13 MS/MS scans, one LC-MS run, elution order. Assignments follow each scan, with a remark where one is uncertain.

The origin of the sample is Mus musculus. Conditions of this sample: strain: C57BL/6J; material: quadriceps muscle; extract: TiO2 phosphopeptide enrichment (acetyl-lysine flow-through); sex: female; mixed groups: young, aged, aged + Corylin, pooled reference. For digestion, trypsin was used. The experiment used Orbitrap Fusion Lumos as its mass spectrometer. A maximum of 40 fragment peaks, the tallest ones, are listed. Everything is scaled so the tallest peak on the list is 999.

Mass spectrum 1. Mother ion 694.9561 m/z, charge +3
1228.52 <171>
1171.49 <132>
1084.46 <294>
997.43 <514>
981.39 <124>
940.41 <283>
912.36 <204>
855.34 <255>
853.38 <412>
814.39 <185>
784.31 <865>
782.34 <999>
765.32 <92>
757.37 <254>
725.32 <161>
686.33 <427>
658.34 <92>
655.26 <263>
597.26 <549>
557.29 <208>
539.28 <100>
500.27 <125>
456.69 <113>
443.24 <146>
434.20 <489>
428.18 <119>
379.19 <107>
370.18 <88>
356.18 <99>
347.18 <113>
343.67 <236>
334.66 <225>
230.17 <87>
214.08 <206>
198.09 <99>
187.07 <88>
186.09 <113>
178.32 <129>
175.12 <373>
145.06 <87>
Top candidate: [TMT6plex]-GSS[Phospho]GGQ[Deamidated]AGSSGSAGQYGSDR [very likely, 90%]
Precursor error: -1.2 ppm
Fragment ions:
1228.52 <171> <y13>
1171.49 <132> <y12>
1084.46 <294> <y11>
997.43 <514> <y10>
981.39 <124> <b9-H2O>
940.41 <283> <y9>
912.36 <204> <b8>
855.34 <255> <b7>
853.38 <412> <y8>
814.39 <185> <b8-H3PO4>
784.31 <865> <b6>
782.34 <999> <y7>
765.32 <92> <y7-NH3>
757.37 <254> <b7-H3PO4>
725.32 <161> <y6>
686.33 <427> <b6-H3PO4>
658.34 <92> <unassigned>
655.26 <263> <b5>
597.26 <549> <y5>
557.29 <208> <b5-H3PO4>
539.28 <100> <unassigned>
500.27 <125> <b4-H3PO4>
456.69 <113> <unassigned>
443.24 <146> <b3-H3PO4>
434.20 <489> <y4>
428.18 <119> <unassigned>
379.19 <107> <unassigned>
370.18 <88> <unassigned>
356.18 <99> <unassigned>
347.18 <113> <unassigned>
343.67 <236> <unassigned>
334.66 <225> <unassigned>
230.17 <87> <cleaved tag>
214.08 <206> <unassigned>
198.09 <99> <unassigned>
187.07 <88> <GQ[Deamidated] internal>
186.09 <113> <GQ internal>
178.32 <129> <unassigned>
175.12 <373> <y1>
145.06 <87> <GS internal>

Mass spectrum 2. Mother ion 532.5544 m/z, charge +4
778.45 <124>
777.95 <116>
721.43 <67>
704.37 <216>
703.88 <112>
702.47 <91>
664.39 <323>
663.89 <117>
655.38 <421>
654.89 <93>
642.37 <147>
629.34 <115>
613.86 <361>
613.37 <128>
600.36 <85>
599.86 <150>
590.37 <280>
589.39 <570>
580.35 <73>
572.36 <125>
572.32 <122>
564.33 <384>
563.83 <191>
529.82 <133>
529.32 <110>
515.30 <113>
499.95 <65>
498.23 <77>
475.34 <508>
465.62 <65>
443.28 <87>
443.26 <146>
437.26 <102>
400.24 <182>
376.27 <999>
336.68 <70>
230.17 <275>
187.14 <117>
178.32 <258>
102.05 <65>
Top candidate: [TMT6plex]-N[Deamidated]VAGEK[TMT6plex]S[Phospho]VTINVK[TMT6plex] [very likely, 90%]
Precursor error: -3.4 ppm
Fragment ions:
778.45 <124> <y9++>
777.95 <116> <b11-H3PO4++>
721.43 <67> <unassigned>
704.37 <216> <b9-H2O++>
703.88 <112> <unassigned>
702.47 <91> <y4>
664.39 <323> <b9-H3PO4++>
663.89 <117> <unassigned>
655.38 <421> <unassigned>
654.89 <93> <unassigned>
642.37 <147> <unassigned>
629.34 <115> <unassigned>
613.86 <361> <b8-H3PO4++>
613.37 <128> <unassigned>
600.36 <85> <unassigned>
599.86 <150> <unassigned>
590.37 <280> <unassigned>
589.39 <570> <y3>
580.35 <73> <unassigned>
572.36 <125> <y3-NH3>
572.32 <122> <b4>
564.33 <384> <b7-H3PO4++>
563.83 <191> <unassigned>
529.82 <133> <b6++>
529.32 <110> <unassigned>
515.30 <113> <b3>
499.95 <65> <unassigned>
498.23 <77> <unassigned>
475.34 <508> <y2>
465.62 <65> <unassigned>
443.28 <87> <y6-NH3++>
443.26 <146> <unassigned>
437.26 <102> <unassigned>
400.24 <182> <unassigned>
376.27 <999> <y1>
336.68 <70> <unassigned>
230.17 <275> <cleaved tag>
187.14 <117> <unassigned>
178.32 <258> <unassigned>
102.05 <65> <E immonium>

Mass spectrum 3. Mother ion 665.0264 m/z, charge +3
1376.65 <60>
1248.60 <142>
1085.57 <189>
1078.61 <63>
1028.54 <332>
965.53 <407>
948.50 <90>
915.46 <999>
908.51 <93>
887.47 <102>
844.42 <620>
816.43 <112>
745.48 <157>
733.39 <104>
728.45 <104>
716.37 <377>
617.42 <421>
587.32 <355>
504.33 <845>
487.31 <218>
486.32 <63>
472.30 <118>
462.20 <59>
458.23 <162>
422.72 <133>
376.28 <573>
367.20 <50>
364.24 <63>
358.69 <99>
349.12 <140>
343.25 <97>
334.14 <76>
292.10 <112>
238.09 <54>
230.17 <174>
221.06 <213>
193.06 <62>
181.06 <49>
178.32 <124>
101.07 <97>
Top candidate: [TMT6plex]-IEDEQALGM[Dioxidation]QLQK[TMT6plex] [very likely, 90%]
Precursor error: -1.5 ppm | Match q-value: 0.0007
Fragment ions:
1376.65 <60> <b10>
1248.60 <142> <b9>
1085.57 <189> <b8>
1078.61 <63> <y7>
1028.54 <332> <b7>
965.53 <407> <y6>
948.50 <90> <y6-NH3>
915.46 <999> <b6>
908.51 <93> <y5>
887.47 <102> <a6>
844.42 <620> <b5>
816.43 <112> <a5>
745.48 <157> <y4>
733.39 <104> <unassigned>
728.45 <104> <y4-NH3>
716.37 <377> <b4>
617.42 <421> <y3>
587.32 <355> <b3>
504.33 <845> <y2>
487.31 <218> <y2-NH3>
486.32 <63> <y2-H2O>
472.30 <118> <b2>
462.20 <59> <LGM[Dioxidation]Q internal>
458.23 <162> <unassigned>
422.72 <133> <unassigned>
376.28 <573> <y1>
367.20 <50> <unassigned>
364.24 <63> <unassigned>
358.69 <99> <unassigned>
349.12 <140> <GM[Dioxidation]Q internal>
343.25 <97> <b1>
334.14 <76> <LGM[Dioxidation] internal>
292.10 <112> <M[Dioxidation]Q internal>
238.09 <54> <unassigned>
230.17 <174> <cleaved tag>
221.06 <213> <GM[Dioxidation] internal>
193.06 <62> <GM[Dioxidation]-CO internal>
181.06 <49> <unassigned>
178.32 <124> <unassigned>
101.07 <97> <Q immonium>

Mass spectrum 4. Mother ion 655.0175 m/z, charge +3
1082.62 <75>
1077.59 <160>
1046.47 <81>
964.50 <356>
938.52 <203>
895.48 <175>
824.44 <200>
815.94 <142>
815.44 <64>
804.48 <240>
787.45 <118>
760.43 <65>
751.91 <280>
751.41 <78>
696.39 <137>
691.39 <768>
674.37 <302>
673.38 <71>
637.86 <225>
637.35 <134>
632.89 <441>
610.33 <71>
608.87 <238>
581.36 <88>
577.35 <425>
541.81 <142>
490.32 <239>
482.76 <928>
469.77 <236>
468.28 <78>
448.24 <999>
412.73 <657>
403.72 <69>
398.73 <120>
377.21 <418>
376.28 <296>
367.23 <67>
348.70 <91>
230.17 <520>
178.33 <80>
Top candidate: [TMT6plex]-HTLDGAAC[Methylthio]LLNSNK[TMT6plex] picked at isotope +2 [near certain, 99%]
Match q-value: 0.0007
Fragment ions:
1082.62 <75> <unassigned>
1077.59 <160> <unassigned>
1046.47 <81> <unassigned>
964.50 <356> <unassigned>
938.52 <203> <unassigned>
895.48 <175> <b7>
824.44 <200> <b6>
815.94 <142> <unassigned>
815.44 <64> <unassigned>
804.48 <240> <y5>
787.45 <118> <y5-NH3>
760.43 <65> <unassigned>
751.91 <280> <unassigned>
751.41 <78> <unassigned>
696.39 <137> <b4>
691.39 <768> <y4>
674.37 <302> <y4-NH3>
673.38 <71> <y4-H2O>
637.86 <225> <unassigned>
637.35 <134> <unassigned>
632.89 <441> <unassigned>
610.33 <71> <unassigned>
608.87 <238> <unassigned>
581.36 <88> <b3>
577.35 <425> <y3>
541.81 <142> <unassigned>
490.32 <239> <y2>
482.76 <928> <unassigned>
469.77 <236> <unassigned>
468.28 <78> <b2>
448.24 <999> <b7++>
412.73 <657> <b6++>
403.72 <69> <b6-H2O++>
398.73 <120> <unassigned>
377.21 <418> <b5++>
376.28 <296> <y1>
367.23 <67> <b1>
348.70 <91> <b4++>
230.17 <520> <cleaved tag>
178.33 <80> <unassigned>

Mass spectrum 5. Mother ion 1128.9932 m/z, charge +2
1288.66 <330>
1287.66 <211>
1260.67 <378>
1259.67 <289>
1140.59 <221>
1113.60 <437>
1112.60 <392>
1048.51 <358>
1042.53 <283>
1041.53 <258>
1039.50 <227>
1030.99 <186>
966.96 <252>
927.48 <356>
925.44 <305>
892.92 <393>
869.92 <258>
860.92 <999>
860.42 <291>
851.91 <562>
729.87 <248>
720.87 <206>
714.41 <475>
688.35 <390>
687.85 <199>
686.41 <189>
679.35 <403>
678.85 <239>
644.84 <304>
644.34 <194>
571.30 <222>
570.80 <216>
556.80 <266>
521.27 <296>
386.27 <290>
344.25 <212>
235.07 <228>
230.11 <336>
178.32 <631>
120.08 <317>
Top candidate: [TMT6plex]-RAGAEGS[Phospho]SNVFSM[Oxidation]FDQTQ [long shot, 35%]; [TMT6plex]-RAGAEGSS[Phospho]NVFSM[Oxidation]FDQTQ [long shot, 30%]
The fragments leave the site open.
Fragment ions, assuming the first:
1288.66 <330> <b11-H3PO4 M+1>
1287.66 <211> <b11-H3PO4>
1260.67 <378> <unassigned>
1259.67 <289> <unassigned>
1140.59 <221> <b10-H3PO4>
1113.60 <437> <unassigned>
1112.60 <392> <unassigned>
1048.51 <358> <unassigned>
1042.53 <283> <b9-H3PO4 M+1>
1041.53 <258> <b9-H3PO4>
1039.50 <227> <unassigned>
1030.99 <186> <unassigned>
966.96 <252> <unassigned>
927.48 <356> <b8-H3PO4>
925.44 <305> <unassigned>
892.92 <393> <unassigned>
869.92 <258> <unassigned>
860.92 <999> <unassigned>
860.42 <291> <unassigned>
851.91 <562> <unassigned>
729.87 <248> <unassigned>
720.87 <206> <unassigned>
714.41 <475> <b5>
688.35 <390> <unassigned>
687.85 <199> <b12-H3PO4++>
686.41 <189> <a5>
679.35 <403> <unassigned>
678.85 <239> <unassigned>
644.84 <304> <b11-H3PO4++ M+1>
644.34 <194> <b11-H3PO4++>
571.30 <222> <b10-H3PO4++ M+1>
570.80 <216> <b10-H3PO4++>
556.80 <266> <unassigned>
521.27 <296> <b9-H3PO4++>
386.27 <290> <b1>
344.25 <212> <unassigned>
235.07 <228> <unassigned>
230.11 <336> <y2-H2O>
178.32 <631> <unassigned>
120.08 <317> <F immonium>

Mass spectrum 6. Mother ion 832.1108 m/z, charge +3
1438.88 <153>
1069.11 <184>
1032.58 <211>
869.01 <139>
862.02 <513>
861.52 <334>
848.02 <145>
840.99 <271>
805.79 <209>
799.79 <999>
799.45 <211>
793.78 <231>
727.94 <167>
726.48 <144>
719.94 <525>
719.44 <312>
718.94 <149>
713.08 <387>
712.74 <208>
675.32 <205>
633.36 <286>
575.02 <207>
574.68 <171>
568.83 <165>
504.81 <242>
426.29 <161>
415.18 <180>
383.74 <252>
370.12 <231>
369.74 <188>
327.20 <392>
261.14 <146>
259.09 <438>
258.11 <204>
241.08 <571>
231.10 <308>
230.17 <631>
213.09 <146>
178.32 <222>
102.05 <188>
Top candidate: [TMT6plex]-RTPS[Phospho]LLEQEVK[TMT6plex]PSTELE [very likely, 85%]; [TMT6plex]-RT[Phospho]PSLLEQEVK[TMT6plex]PSTELE [long shot, 15%]
The fragments leave the site open.
Precursor error: -1.1 ppm | Peptide ends: one end was not made by the enzyme
Fragment ions, assuming the first:
1438.88 <153> <unassigned>
1069.11 <184> <unassigned>
1032.58 <211> <y7>
869.01 <139> <unassigned>
862.02 <513> <b11-H3PO4++ M+1>
861.52 <334> <b11-H3PO4++>
848.02 <145> <unassigned>
840.99 <271> <unassigned>
805.79 <209> <unassigned>
799.79 <999> <unassigned>
799.45 <211> <prec-H3PO4+++>
793.78 <231> <unassigned>
727.94 <167> <unassigned>
726.48 <144> <unassigned>
719.94 <525> <unassigned>
719.44 <312> <unassigned>
718.94 <149> <unassigned>
713.08 <387> <unassigned>
712.74 <208> <unassigned>
675.32 <205> <y6>
633.36 <286> <b9-H3PO4++>
575.02 <207> <unassigned>
574.68 <171> <unassigned>
568.83 <165> <b8-H3PO4++>
504.81 <242> <b7-H3PO4++>
426.29 <161> <unassigned>
415.18 <180> <PSTE internal>
383.74 <252> <b5-H3PO4++>
370.12 <231> <unassigned>
369.74 <188> <unassigned>
327.20 <392> <b4-H3PO4++>
261.14 <146> <y2>
259.09 <438> <unassigned>
258.11 <204> <unassigned>
241.08 <571> <unassigned>
231.10 <308> <unassigned>
230.17 <631> <cleaved tag>
213.09 <146> <unassigned>
178.32 <222> <unassigned>
102.05 <188> <E immonium>

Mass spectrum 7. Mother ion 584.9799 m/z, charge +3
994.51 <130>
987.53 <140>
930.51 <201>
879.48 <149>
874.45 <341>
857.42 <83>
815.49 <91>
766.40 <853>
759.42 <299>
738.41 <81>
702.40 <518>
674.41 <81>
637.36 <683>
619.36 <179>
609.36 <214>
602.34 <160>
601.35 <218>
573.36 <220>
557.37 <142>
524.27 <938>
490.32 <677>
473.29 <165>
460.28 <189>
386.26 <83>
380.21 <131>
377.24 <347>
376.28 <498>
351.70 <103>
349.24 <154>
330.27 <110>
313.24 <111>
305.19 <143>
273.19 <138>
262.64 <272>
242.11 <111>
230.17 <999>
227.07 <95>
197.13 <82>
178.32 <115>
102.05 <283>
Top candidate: [TMT6plex]-FM[Oxidation]IELDGT[Dehydrated]ENK[TMT6plex] [very likely, 90%]
Precursor error: +0.5 ppm | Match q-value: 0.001
Fragment ions:
994.51 <130> <b6>
987.53 <140> <y7>
930.51 <201> <b6-CH4SO>
879.48 <149> <b5>
874.45 <341> <y6>
857.42 <83> <y6-NH3>
815.49 <91> <b5-CH4SO>
766.40 <853> <b4>
759.42 <299> <y5>
738.41 <81> <a4>
702.40 <518> <y4>
674.41 <81> <unassigned>
637.36 <683> <b3>
619.36 <179> <y3>
609.36 <214> <a3>
602.34 <160> <y3-NH3>
601.35 <218> <y3-H2O>
573.36 <220> <b3-CH4SO>
557.37 <142> <unassigned>
524.27 <938> <b2>
490.32 <677> <y2>
473.29 <165> <y2-NH3>
460.28 <189> <b2-CH4SO>
386.26 <83> <unassigned>
380.21 <131> <y5++>
377.24 <347> <b1>
376.28 <498> <y1>
351.70 <103> <y4++>
349.24 <154> <a1>
330.27 <110> <unassigned>
313.24 <111> <unassigned>
305.19 <143> <unassigned>
273.19 <138> <unassigned>
262.64 <272> <unassigned>
242.11 <111> <unassigned>
230.17 <999> <cleaved tag>
227.07 <95> <unassigned>
197.13 <82> <unassigned>
178.32 <115> <unassigned>
102.05 <283> <E immonium>

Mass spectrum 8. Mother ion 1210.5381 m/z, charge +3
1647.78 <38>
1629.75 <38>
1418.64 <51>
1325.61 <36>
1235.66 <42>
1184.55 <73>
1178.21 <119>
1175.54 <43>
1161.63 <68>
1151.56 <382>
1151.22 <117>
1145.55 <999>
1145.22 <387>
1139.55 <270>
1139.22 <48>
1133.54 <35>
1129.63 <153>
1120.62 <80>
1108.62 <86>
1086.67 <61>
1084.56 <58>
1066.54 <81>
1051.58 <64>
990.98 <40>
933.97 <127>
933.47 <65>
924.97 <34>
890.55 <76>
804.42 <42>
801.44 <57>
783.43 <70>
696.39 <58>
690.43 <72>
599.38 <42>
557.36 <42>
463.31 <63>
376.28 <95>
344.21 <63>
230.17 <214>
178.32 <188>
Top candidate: [TMT6plex]-NVRS[Phospho]DVS[Phospho]DQEEDEESERC[Methylthio]PVSINLSK[TMT6plex] picked at isotope +1 [likely, 70%]; [TMT6plex]-NVRSDVS[Phospho]DQEEDEES[Phospho]ERC[Methylthio]PVSINLSK[TMT6plex] picked at isotope +1 [long shot, 20%]; [TMT6plex]-NVRS[Phospho]DVSDQEEDEES[Phospho]ERC[Methylthio]PVSINLSK[TMT6plex] picked at isotope +1 [long shot, 10%]
The fragments leave the site open.
Fragment ions, assuming the first:
1647.78 <38> <unassigned>
1629.75 <38> <unassigned>
1418.64 <51> <unassigned>
1325.61 <36> <y21-H3PO4++>
1235.66 <42> <y9>
1184.55 <73> <unassigned>
1178.21 <119> <unassigned>
1175.54 <43> <y18-NH3++>
1161.63 <68> <unassigned>
1151.56 <382> <unassigned>
1151.22 <117> <unassigned>
1145.55 <999> <unassigned>
1145.22 <387> <unassigned>
1139.55 <270> <unassigned>
1139.22 <48> <unassigned>
1133.54 <35> <unassigned>
1129.63 <153> <unassigned>
1120.62 <80> <unassigned>
1108.62 <86> <unassigned>
1086.67 <61> <y8>
1084.56 <58> <unassigned>
1066.54 <81> <unassigned>
1051.58 <64> <unassigned>
990.98 <40> <y15++>
933.97 <127> <y14++ M+1>
933.47 <65> <y14++>
924.97 <34> <unassigned>
890.55 <76> <y6>
804.42 <42> <y12++>
801.44 <57> <unassigned>
783.43 <70> <b5-H3PO4>
696.39 <58> <y10++>
690.43 <72> <y4>
599.38 <42> <b3>
557.36 <42> <unassigned>
463.31 <63> <y2>
376.28 <95> <y1>
344.21 <63> <b1>
230.17 <214> <cleaved tag>
178.32 <188> <unassigned>

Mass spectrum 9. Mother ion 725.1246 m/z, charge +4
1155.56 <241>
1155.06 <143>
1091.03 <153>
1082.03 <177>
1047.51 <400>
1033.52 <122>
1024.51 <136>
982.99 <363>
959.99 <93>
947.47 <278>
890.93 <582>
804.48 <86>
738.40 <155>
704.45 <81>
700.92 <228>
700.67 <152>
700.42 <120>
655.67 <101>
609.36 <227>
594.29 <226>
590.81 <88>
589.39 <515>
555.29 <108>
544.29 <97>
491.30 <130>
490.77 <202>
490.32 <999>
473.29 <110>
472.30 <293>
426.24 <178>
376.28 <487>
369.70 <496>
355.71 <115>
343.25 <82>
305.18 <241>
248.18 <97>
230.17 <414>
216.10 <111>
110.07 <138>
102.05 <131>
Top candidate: [TMT6plex]-IQ[Deamidated]HELEEAEERADIAESQVNK[TMT6plex] [toss-up, 50%]; [TMT6plex]-LQ[Deamidated]HELEEAEERADIAESQVNK[TMT6plex] [toss-up, 50%]
I/L variants: identical fragment masses.
Fragment ions, assuming the first:
1155.56 <241> <b18++ M+1>
1155.06 <143> <b18++>
1091.03 <153> <b17++>
1082.03 <177> <b17-H2O++>
1047.51 <400> <b16++>
1033.52 <122> <unassigned>
1024.51 <136> <unassigned>
982.99 <363> <b15++>
959.99 <93> <unassigned>
947.47 <278> <b14++>
890.93 <582> <b13++>
804.48 <86> <y5>
738.40 <155> <b4>
704.45 <81> <unassigned>
700.92 <228> <unassigned>
700.67 <152> <unassigned>
700.42 <120> <y4-NH3>
655.67 <101> <b15+++>
609.36 <227> <b3>
594.29 <226> <b13+++>
590.81 <88> <b8++>
589.39 <515> <y3>
555.29 <108> <b7++>
544.29 <97> <unassigned>
491.30 <130> <unassigned>
490.77 <202> <b6++>
490.32 <999> <y2>
473.29 <110> <y2-NH3>
472.30 <293> <b2>
426.24 <178> <b5++>
376.28 <487> <y1>
369.70 <496> <b4++>
355.71 <115> <unassigned>
343.25 <82> <b1>
305.18 <241> <b3++>
248.18 <97> <unassigned>
230.17 <414> <cleaved tag>
216.10 <111> <SQ internal>
110.07 <138> <H immonium>
102.05 <131> <E immonium>

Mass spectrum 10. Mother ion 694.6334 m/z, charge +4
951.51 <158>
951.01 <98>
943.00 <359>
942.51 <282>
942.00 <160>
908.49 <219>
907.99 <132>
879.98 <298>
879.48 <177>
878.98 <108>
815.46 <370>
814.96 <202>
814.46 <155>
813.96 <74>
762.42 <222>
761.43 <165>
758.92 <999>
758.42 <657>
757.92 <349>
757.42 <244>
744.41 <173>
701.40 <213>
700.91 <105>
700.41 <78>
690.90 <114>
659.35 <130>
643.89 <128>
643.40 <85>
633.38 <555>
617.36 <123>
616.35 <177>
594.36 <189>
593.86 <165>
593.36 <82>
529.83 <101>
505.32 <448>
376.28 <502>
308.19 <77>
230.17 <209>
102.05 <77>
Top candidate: [TMT6plex]-VK[TMT6plex]LEQQ[Deamidated]VDDLEGSLEQEK[TMT6plex] [toss-up, 50%]; [TMT6plex]-VK[TMT6plex]LEQ[Deamidated]QVDDLEGSLEQEK[TMT6plex] [toss-up, 45%]
The fragments leave the site open.
Fragment ions, assuming the first:
951.51 <158> <b13++ M+1>
951.01 <98> <b13++>
943.00 <359> <b13-NH3++ M+1>
942.51 <282> <b13-NH3++>
942.00 <160> <b13-H2O++>
908.49 <219> <unassigned>
907.99 <132> <unassigned>
879.98 <298> <b11++ M+2>
879.48 <177> <b11++ M+1>
878.98 <108> <b11++>
815.46 <370> <b10++ M+2>
814.96 <202> <b10++ M+1>
814.46 <155> <b10++>
813.96 <74> <unassigned>
762.42 <222> <y4>
761.43 <165> <unassigned>
758.92 <999> <unassigned>
758.42 <657> <unassigned>
757.92 <349> <b9++>
757.42 <244> <unassigned>
744.41 <173> <y4-H2O>
701.40 <213> <unassigned>
700.91 <105> <b8++ M+1>
700.41 <78> <b8++>
690.90 <114> <unassigned>
659.35 <130> <unassigned>
643.89 <128> <unassigned>
643.40 <85> <unassigned>
633.38 <555> <y3>
617.36 <123> <unassigned>
616.35 <177> <y3-NH3>
594.36 <189> <unassigned>
593.86 <165> <unassigned>
593.36 <82> <b6++>
529.83 <101> <unassigned>
505.32 <448> <y2>
376.28 <502> <y1>
308.19 <77> <y3-H2O++>
230.17 <209> <cleaved tag>
102.05 <77> <E immonium>

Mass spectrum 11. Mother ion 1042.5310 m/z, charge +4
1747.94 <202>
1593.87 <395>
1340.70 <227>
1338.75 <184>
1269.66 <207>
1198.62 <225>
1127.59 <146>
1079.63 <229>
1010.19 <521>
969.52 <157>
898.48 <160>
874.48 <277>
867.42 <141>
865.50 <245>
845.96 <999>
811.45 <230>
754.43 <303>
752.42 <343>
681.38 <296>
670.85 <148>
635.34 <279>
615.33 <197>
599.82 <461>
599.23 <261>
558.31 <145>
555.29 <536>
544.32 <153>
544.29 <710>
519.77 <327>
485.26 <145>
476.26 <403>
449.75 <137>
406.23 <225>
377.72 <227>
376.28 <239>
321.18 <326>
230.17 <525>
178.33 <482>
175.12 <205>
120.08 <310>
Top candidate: [TMT6plex]-AENPLGSASAAAALVVDS[Phospho]DAEVAGPPGTSTATLLAHLQQR picked at isotope +1 [very likely, 90%]
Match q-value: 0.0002
Fragment ions:
1747.94 <202> <y17>
1593.87 <395> <y15>
1340.70 <227> <b13>
1338.75 <184> <y12>
1269.66 <207> <b12>
1198.62 <225> <b11>
1127.59 <146> <b10>
1079.63 <229> <y9>
1010.19 <521> <unassigned>
969.52 <157> <b8>
898.48 <160> <b7>
874.48 <277> <y17++>
867.42 <141> <unassigned>
865.50 <245> <y7>
845.96 <999> <y16++>
811.45 <230> <b6>
754.43 <303> <b5>
752.42 <343> <y6>
681.38 <296> <y5>
670.85 <148> <unassigned>
635.34 <279> <unassigned>
615.33 <197> <unassigned>
599.82 <461> <unassigned>
599.23 <261> <unassigned>
558.31 <145> <unassigned>
555.29 <536> <unassigned>
544.32 <153> <y4>
544.29 <710> <b3>
519.77 <327> <unassigned>
485.26 <145> <unassigned>
476.26 <403> <unassigned>
449.75 <137> <unassigned>
406.23 <225> <unassigned>
377.72 <227> <unassigned>
376.28 <239> <unassigned>
321.18 <326> <unassigned>
230.17 <525> <cleaved tag>
178.33 <482> <unassigned>
175.12 <205> <y1>
120.08 <310> <unassigned>

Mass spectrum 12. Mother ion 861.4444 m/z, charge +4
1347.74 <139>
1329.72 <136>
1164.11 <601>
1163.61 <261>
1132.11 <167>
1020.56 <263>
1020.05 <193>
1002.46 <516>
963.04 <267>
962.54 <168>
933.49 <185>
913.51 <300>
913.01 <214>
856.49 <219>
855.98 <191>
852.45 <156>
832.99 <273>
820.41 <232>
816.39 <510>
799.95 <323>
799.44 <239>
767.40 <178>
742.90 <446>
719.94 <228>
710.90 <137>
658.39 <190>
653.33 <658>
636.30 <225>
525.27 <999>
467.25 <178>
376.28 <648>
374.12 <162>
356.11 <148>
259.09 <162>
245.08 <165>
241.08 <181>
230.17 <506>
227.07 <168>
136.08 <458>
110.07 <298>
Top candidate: [TMT6plex]-IM[Oxidation]SENLLTSIHILNVDTADIGEYQC[Methylthio]K[TMT6plex] picked at isotope +2 [near certain, 99%]
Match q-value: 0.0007
Fragment ions:
1347.74 <139> <b10>
1329.72 <136> <b10-H2O>
1164.11 <601> <b19++ M+1>
1163.61 <261> <b19++>
1132.11 <167> <unassigned>
1020.56 <263> <b16++ M+1>
1020.05 <193> <b16++>
1002.46 <516> <y6>
963.04 <267> <b15++ M+1>
962.54 <168> <b15++>
933.49 <185> <b6>
913.51 <300> <b14++ M+1>
913.01 <214> <b14++>
856.49 <219> <b13++ M+1>
855.98 <191> <b13++>
852.45 <156> <unassigned>
832.99 <273> <unassigned>
820.41 <232> <b5>
816.39 <510> <y4>
799.95 <323> <b12++ M+1>
799.44 <239> <b12++>
767.40 <178> <unassigned>
742.90 <446> <b11++>
719.94 <228> <unassigned>
710.90 <137> <unassigned>
658.39 <190> <unassigned>
653.33 <658> <y3>
636.30 <225> <y3-NH3>
525.27 <999> <y2>
467.25 <178> <unassigned>
376.28 <648> <y1>
374.12 <162> <unassigned>
356.11 <148> <unassigned>
259.09 <162> <unassigned>
245.08 <165> <unassigned>
241.08 <181> <unassigned>
230.17 <506> <cleaved tag>
227.07 <168> <unassigned>
136.08 <458> <Y immonium>
110.07 <298> <H immonium>

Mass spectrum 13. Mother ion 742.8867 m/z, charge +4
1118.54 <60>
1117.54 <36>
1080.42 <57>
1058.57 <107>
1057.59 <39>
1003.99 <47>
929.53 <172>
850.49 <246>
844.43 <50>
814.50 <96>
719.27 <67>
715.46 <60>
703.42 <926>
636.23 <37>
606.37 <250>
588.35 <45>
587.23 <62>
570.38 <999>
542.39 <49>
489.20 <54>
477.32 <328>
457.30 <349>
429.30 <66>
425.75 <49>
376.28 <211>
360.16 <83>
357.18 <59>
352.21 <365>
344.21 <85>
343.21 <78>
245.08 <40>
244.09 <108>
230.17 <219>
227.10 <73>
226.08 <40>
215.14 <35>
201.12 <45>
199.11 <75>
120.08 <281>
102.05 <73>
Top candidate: [TMT6plex]-NIIPFDQM[Oxidation]TIDDLNEIFPETK[TMT6plex] picked at isotope +1 [toss-up, 45%]; [TMT6plex]-NIIPFDQ[Deamidated]M[Oxidation]TIDDLNEIFPETK[TMT6plex] [long shot, 20%]; [TMT6plex]-NIIPFDQM[Oxidation]TIDDLN[Deamidated]EIFPETK[TMT6plex] [long shot, 20%]
Fragment ions, assuming the first:
1118.54 <60> <unassigned>
1117.54 <36> <unassigned>
1080.42 <57> <unassigned>
1058.57 <107> <unassigned>
1057.59 <39> <b7>
1003.99 <47> <unassigned>
929.53 <172> <b6>
850.49 <246> <y5>
844.43 <50> <unassigned>
814.50 <96> <b5>
719.27 <67> <unassigned>
715.46 <60> <unassigned>
703.42 <926> <y4>
636.23 <37> <unassigned>
606.37 <250> <y3>
588.35 <45> <y3-H2O>
587.23 <62> <unassigned>
570.38 <999> <b3>
542.39 <49> <a3>
489.20 <54> <unassigned>
477.32 <328> <y2>
457.30 <349> <b2>
429.30 <66> <a2>
425.75 <49> <y5++>
376.28 <211> <y1>
360.16 <83> <PFD internal>
357.18 <59> <LNE internal>
352.21 <365> <y4++>
344.21 <85> <b1>
343.21 <78> <y4-H2O++>
245.08 <40> <unassigned>
244.09 <108> <DQ internal>
230.17 <219> <cleaved tag>
227.10 <73> <PE internal>
226.08 <40> <unassigned>
215.14 <35> <TI internal>
201.12 <45> <unassigned>
199.11 <75> <PE-CO internal>
120.08 <281> <F immonium>
102.05 <73> <E immonium>